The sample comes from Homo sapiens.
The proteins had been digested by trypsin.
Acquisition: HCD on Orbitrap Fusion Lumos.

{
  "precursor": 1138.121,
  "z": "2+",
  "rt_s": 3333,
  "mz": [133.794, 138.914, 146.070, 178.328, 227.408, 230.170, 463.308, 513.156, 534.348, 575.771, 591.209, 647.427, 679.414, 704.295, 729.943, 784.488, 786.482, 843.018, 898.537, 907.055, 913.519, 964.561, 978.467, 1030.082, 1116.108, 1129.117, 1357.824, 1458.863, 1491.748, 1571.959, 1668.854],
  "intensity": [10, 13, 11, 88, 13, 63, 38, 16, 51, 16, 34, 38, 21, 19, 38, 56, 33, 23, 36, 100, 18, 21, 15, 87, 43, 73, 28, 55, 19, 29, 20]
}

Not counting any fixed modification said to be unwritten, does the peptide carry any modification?
Yes, it bears a TMT 6/10/11-plex tag on K10 and a TMT 6/10/11-plex tag on K16.

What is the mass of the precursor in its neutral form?
That works out to 2274.227 Da: (m/z − 1.00728) × 2.

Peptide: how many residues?
Length: 16 residues.

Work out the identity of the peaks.
463.31 → y2 +SK(tmt)
534.35 → y3 +A
647.43 → y4 +L
784.49 → y5 +H
913.52 → y6 +E
1357.82 → y8 +SK(tmt)
679.41 → y8^2
1458.86 → y9 +T
729.94 → y9^2
1571.96 → y10 +I
786.48 → y10^2
843.02 → y11^2 +I
907.06 → y12^2 +Q
964.56 → y13^2 +D
1030.08 → y14^2 +M
591.21 → b5
704.30 → b6 +I
1491.75 → b11
898.54 → y12-NH3^2
1129.12 → precursor-H2O^2
230.17 → cleaved tag

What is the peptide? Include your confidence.
- TDMDQIITSK(tmt)EHLASK(tmt), probability 0.99

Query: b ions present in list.
b5, b6 and b11.

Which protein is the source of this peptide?
Protein Niban 2 (NIBAN2, Q96TA1), residues 307 to 322.